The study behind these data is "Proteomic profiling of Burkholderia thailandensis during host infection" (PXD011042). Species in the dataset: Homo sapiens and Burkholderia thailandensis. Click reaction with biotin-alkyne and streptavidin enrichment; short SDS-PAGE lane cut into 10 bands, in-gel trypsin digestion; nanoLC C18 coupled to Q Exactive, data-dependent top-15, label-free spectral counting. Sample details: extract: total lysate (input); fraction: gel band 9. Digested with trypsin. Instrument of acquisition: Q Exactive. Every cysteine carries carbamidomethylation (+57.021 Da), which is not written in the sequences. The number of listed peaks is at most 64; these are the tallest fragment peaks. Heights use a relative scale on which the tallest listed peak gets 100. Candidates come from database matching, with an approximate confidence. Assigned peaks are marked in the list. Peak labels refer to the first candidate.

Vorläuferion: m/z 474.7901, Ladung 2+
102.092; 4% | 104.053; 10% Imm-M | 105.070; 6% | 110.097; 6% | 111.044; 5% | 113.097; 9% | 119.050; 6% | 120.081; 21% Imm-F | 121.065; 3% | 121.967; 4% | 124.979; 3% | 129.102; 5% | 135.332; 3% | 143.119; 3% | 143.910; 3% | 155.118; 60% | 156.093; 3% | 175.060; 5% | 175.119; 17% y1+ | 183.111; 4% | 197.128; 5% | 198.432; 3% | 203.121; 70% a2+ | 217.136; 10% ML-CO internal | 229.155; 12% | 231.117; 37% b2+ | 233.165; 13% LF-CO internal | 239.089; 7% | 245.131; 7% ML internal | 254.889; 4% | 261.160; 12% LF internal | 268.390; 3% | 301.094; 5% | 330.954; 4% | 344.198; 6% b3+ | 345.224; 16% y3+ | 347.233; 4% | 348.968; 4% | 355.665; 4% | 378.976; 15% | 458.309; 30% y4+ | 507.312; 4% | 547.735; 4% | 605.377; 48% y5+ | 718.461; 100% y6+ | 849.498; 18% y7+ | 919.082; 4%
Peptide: VMLFLAVR, very high, 99%
Modifications: none
Molecular formula: C45H77N11O9S
Mass error: +3.2 ppm
Explained intensity: 66%
Cleavages seen: 6 of 7
Taxon: Burkholderia thailandensis